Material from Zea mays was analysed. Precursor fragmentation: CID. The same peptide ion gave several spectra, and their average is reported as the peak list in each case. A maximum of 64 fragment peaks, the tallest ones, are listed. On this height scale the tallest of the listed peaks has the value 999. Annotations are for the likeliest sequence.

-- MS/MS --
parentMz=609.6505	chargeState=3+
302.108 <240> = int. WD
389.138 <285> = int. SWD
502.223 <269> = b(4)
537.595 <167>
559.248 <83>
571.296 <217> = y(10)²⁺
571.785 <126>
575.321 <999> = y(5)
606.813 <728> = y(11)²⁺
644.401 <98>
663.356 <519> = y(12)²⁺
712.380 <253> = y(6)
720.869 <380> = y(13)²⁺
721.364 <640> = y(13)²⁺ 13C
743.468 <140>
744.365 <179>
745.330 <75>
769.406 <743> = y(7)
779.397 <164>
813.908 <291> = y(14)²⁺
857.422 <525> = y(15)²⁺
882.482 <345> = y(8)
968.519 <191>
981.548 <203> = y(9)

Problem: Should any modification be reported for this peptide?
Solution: Yes, this peptide carries carbamidomethylation on C7.

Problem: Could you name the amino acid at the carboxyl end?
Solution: Arginine (R).

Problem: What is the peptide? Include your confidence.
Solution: LSWDLAC[+57.0215]VLGHPFVGR
Probability: 99%

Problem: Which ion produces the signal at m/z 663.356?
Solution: m/z 663.356 is labelled y(12)²⁺, which refers to the last 12 residues (LACVLGHPFVGR), charge 2+.

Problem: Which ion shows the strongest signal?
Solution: m/z 575.321 is identified as y(5), representing the last 5 residues (PFVGR), charge 1+.

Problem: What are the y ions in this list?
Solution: y5, y6, y7, y8, y9, y10, y11, y12, y13, y14 and y15.

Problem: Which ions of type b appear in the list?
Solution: b4.